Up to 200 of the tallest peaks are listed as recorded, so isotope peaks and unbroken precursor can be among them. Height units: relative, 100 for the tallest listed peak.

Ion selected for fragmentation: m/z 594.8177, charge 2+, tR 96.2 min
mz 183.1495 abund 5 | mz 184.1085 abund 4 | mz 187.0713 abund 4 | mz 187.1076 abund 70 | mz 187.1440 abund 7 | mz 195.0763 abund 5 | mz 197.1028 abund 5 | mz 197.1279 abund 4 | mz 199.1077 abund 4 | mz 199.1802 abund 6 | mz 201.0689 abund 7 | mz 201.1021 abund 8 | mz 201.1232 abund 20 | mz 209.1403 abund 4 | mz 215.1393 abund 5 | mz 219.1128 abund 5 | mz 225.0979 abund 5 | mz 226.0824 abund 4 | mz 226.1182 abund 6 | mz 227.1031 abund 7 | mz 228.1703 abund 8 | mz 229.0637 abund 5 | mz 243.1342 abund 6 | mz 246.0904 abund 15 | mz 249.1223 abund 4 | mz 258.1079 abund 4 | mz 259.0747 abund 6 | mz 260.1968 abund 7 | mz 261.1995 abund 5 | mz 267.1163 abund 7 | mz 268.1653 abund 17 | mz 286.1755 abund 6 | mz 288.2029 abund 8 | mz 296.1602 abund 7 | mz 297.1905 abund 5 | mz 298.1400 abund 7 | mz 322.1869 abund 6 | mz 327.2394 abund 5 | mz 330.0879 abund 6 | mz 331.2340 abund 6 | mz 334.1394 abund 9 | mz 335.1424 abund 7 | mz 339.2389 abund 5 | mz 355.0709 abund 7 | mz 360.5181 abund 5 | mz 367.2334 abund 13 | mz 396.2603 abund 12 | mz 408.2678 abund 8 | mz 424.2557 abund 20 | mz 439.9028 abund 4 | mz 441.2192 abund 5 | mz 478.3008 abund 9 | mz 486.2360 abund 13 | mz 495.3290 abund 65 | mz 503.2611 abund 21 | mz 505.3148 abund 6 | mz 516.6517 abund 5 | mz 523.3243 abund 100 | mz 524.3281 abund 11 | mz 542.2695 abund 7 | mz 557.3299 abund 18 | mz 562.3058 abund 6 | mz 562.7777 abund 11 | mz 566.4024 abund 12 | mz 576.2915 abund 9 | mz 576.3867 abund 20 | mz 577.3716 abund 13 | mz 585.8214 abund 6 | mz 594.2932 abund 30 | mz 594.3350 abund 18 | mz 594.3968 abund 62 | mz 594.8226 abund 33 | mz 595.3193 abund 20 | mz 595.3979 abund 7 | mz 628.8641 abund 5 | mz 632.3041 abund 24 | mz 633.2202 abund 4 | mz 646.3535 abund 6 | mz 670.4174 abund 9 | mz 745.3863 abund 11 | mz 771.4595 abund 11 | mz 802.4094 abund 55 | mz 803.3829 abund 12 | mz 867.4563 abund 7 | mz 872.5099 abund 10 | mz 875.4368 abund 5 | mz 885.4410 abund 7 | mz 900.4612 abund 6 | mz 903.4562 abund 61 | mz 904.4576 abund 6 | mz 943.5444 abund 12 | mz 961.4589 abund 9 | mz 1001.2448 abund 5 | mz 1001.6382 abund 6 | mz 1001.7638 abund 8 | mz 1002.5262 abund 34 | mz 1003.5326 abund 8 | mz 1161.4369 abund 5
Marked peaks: 594.82 (precursor^2) | 632.30 (b6) | 595.32 (precursor^2 13C) | 557.33 (y5) | 246.09 (b2) | 943.54 (y9) | 771.46 (y7) | 872.51 (y8) | 670.42 (y6) | 260.20 (y2) | 331.23 (y3) | 229.06 (b2-17)
Sequence: MNATTLPEALK - very likely
Modified residues: none; Theoretical neutral mass: 1187.6220 Da; Cleavages seen: 7 of 10; Protein: Sigma-54-dependent transcriptional regulator (CT0108, Q8KG60); Residues: 22-32; Measured neutral mass: 1187.621 Da; Peptide ends: one end was not made by the enzyme; Order taken from the database: M1-N2, P7-E8, L10-K11

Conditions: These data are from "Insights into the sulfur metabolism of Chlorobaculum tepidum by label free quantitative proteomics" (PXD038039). The sample derives from Chlorobaculum tepidum TLS. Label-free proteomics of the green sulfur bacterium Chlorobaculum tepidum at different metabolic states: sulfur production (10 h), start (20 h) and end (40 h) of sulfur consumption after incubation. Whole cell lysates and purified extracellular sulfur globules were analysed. Recorded for this sample: material: whole cell lysate; time: 40 hours post incubation. Peptides were generated by digestion with trypsin. Fragmented by HCD.